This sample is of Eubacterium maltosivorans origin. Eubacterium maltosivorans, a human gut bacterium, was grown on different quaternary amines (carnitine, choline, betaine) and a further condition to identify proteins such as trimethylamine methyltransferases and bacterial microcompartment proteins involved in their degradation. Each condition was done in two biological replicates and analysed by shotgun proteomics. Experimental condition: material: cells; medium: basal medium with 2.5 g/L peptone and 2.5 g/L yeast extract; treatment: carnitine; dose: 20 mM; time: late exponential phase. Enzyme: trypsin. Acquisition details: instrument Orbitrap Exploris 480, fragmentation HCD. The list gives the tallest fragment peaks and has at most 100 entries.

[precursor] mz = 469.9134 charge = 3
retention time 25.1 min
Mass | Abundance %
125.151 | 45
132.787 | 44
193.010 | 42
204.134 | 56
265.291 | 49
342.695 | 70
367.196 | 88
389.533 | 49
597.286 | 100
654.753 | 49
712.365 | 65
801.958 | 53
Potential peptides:
1. ANIHYLVTEYGK (fairly high)
Modified residues: none | Monoisotopic mass: 1406.7194 Da | Error: -0.7 ppm | Intensity explained: 44% | Bonds covered: 4 of 11 | Taxon: Eubacterium maltosivorans | Observed mass: 1406.718 Da | Residues whose order the peaks leave open: A1-L6, T8-E9, G11-K12
Labelled peaks: 597.286 -> y5, 367.196 -> y3, 712.365 -> b6, 204.134 -> y2